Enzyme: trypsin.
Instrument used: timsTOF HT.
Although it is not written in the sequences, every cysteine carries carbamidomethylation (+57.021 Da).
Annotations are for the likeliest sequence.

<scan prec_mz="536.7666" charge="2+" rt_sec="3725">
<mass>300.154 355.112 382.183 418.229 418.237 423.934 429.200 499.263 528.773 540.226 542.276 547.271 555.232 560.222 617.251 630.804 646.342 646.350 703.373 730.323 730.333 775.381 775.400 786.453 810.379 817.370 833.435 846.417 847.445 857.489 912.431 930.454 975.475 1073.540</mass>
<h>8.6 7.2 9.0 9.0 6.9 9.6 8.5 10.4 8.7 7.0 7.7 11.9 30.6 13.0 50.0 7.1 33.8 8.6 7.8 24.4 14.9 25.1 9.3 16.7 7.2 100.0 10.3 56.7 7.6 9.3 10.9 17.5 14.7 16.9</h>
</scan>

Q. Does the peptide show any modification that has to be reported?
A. No, there is none to report.

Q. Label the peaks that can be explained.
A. y4 (560.222), y5 (617.251), y6 (730.333), b8 (810.379), y7 (817.370), y8-H2O (912.431), y8 (930.454)

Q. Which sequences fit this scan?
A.
* AAISLGCHPF: 99%

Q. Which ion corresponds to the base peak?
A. The m/z 817.370 peak is y7, meaning the last 7 residues (SLGCHPF), charge 1+.

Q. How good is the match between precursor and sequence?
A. Calculated m/z: 536.7659; error: +1.4 ppm.

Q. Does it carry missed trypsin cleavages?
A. No missed sites.